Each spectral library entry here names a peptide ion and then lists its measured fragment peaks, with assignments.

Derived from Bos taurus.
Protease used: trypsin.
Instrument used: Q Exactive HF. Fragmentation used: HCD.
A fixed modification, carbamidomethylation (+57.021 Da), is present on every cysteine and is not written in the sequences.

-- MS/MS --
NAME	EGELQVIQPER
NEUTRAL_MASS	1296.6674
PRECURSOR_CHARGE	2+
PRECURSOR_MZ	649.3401
# Ion m/z	Intensity	Annotation
147.112	26.5
169.061	10.5	b2-H2O+
169.133	12.8
175.119	31.4	y1+
180.101	42.7
187.071	13.6	b2+
201.124	13.1
215.138	24.5
215.964	12.1
215.985	100.0
217.134	10.3
219.149	20.0
231.097	15.3
240.134	17.2
242.150	14.0
243.133	38.8
244.098	9.8
244.165	11.3
247.145	14.1
261.128	14.8
270.108	10.1
272.172	76.7
298.103	21.2	b3-H2O+
303.976	24.6
316.115	41.2	b3+
344.157	9.8
365.184	14.9
383.196	10.7
393.177	9.4
401.214	84.8	y3+
406.701	13.4
411.186	10.5	b4-H2O+
455.223	28.1
499.300	12.3
528.247	9.6
529.271	45.9	y4+
539.245	25.2	b5-H2O+
548.266	13.3
638.314	12.1	b6-H2O+
640.310	38.9
642.357	97.4	y5+
656.327	15.0	b6+
729.350	46.2
741.426	90.6	y6+
794.329	11.9
812.382	20.3
839.447	9.3
842.442	42.1
852.456	13.2	y7-NH3+
858.416	11.9
869.486	61.7	y7+
909.434	17.7
923.379	10.2
942.410	26.1
970.484	18.3
982.564	13.6	y8+
1036.473	27.0
1038.496	11.3
1041.530	10.2
1050.534	12.2
1051.514	10.7
1055.479	10.4
1098.558	12.9
1185.577	11.9
Confidence: 0.99

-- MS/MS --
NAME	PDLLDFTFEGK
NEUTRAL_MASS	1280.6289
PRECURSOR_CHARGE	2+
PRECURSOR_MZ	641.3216
# Ion m/z	Intensity	Annotation
143.117	16.9
147.113	27.9	y1+
157.134	22.0
159.092	21.1
171.112	32.7
173.129	27.1
175.120	34.4
181.097	21.3
185.093	21.2	a2+
185.129	18.6
187.145	38.9
199.108	22.2
199.181	57.8
201.123	43.0
204.134	31.2	y2+
213.087	100.0	b2+
215.139	52.4
227.176	40.1
229.119	20.7
233.165	46.5
243.134	18.6
244.165	30.9
272.169	17.9
280.166	17.7
300.156	34.4
303.992	73.1
314.207	18.6
322.190	16.6
326.133	18.3
326.172	49.0	b3+
335.137	26.7
353.142	18.9
356.218	20.9
427.216	20.8
441.238	17.9
480.247	16.0	y4+
492.295	36.4
499.286	19.3
578.023	17.7
583.989	24.7
584.318	17.3
584.660	19.9
662.359	25.9
677.409	18.5
689.356	24.5
717.886	22.3
726.875	69.2
728.361	30.1	y6+
748.443	35.0
842.391	17.7
843.388	60.0	y7+
849.488	53.5
862.403	21.3
868.382	17.2
956.476	36.8	y8+
981.479	25.8
996.559	52.3
1020.578	20.2
1069.574	32.1	y9+
1070.561	18.5
1110.609	17.9
1184.590	31.1	y10+
1185.586	42.2	y10+ iso1
1224.685	17.2
Confidence: 0.99

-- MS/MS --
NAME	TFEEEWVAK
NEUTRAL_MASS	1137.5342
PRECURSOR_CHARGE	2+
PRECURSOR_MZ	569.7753
# Ion m/z	Intensity	Annotation
147.113	13.6	y1+
157.133	3.8
159.091	3.7	imm. W
171.077	4.9
173.128	29.6
175.119	5.2
176.107	5.6
177.102	3.7
185.129	2.6
189.087	3.0
199.182	2.8
200.140	8.3	y2-H2O+
201.123	15.9	y2-NH3+
213.087	2.7
217.176	10.6
217.202	8.1
218.150	7.4	y2+
221.128	100.0	a2+
221.153	5.1
223.108	5.2
228.135	8.4
229.118	11.0
233.092	2.8
249.123	19.6	b2+
300.155	9.5
303.972	4.3
310.177	11.6
317.219	7.7	y3+
327.202	4.8
342.162	9.8
350.173	2.8	a3+
360.102	2.7
378.165	2.8	b3+
388.138	4.7	EEE internal
393.051	3.8
409.246	4.0
431.156	6.5
449.167	3.2
495.123	3.6
503.298	7.9	y4+
556.202	2.8
572.310	11.7
574.215	4.6	EEEW internal
632.340	5.5	y5+
647.323	8.9
661.361	5.0
671.379	4.3
673.283	4.3
707.366	3.2
725.362	7.1
743.370	2.7	y6-H2O+
758.408	12.7
761.380	18.9	y6+
810.382	2.8
822.409	4.5
823.414	5.4
845.494	3.5
872.413	10.4	y7-H2O+
890.428	54.7	y7+
890.627	2.7
909.468	3.4
910.488	2.7
937.426	18.4
1037.490	5.3	y8+
Confidence: 0.99